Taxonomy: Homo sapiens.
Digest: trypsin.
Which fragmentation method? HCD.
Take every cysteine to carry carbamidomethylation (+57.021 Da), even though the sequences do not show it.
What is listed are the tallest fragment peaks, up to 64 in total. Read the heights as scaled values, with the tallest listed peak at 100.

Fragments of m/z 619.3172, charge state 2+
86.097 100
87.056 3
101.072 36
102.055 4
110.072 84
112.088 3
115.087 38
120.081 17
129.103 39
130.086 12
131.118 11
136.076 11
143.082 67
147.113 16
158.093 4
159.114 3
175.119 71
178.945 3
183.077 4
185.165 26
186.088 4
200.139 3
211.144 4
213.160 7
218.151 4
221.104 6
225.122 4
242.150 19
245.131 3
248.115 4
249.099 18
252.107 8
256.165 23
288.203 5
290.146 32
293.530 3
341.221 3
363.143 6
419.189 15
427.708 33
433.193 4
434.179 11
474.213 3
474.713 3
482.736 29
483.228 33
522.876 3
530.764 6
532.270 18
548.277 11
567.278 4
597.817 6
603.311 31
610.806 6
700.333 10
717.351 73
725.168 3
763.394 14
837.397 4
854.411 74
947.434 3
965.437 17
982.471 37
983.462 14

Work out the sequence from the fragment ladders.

Precursor: m/z 619.3172; charge: 2+; neutral mass: 1236.620 Da.

Here is the y series, read from the C-terminus and starting from water plus a proton (19.018):
y1 175.119: +156.101 = R
y2 290.146: +115.027 = D
y3 419.189: +129.043 = E
y4 532.270: +113.081 = L/I
y5 603.311: +71.041 = A
y6 717.351: +114.040 = N
y7 854.411: +137.060 = H
y8 982.471: +128.060 = Q
From the end of the y ladder to the whole peptide (MH+): 255.16 = a mass that would fit R + V

Starting from a proton (1.007), the b series reads from the N-terminus:
b ion 143.082: +142.075 = a gap consistent with A + A
b ion 256.165: +113.083 = L/I

These singly charged ions give only part of the sequence: {142.075}LQHNALEDR. Leu and Ile weigh the same, so both are written L.

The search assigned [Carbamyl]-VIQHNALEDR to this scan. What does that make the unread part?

[Carbamyl]-V weighs 142.074, for the gap of 142.075.
The peptide's calculated mass is 1236.621 Da.

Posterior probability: 0.99
Explained peaks:
y_1: 175.119
y_2: 290.146
y_3: 419.189
y_4: 532.270
y_5: 603.311
y_6: 717.351
y_7: 854.411
y_7 2+: 427.708
y_8: 982.471
y_9 2+: 548.277
b_1: 143.082
b_2: 256.165
y_1-NH3: 158.093
y_6-NH3: 700.333
y_7-NH3: 837.397
y_8-NH3: 965.437
y_8-H2O 2+: 482.736
y_8-NH3 2+: 483.228
a_1: 115.087
precursor-NH3 2+: 610.806
int NA: 186.088
int IQ: 242.150
int HN: 252.107
imm(L/I): 86.097
imm(N): 87.056
imm(Q): 101.072
imm(E): 102.055
imm(H): 110.072
imm(R-NH3): 112.088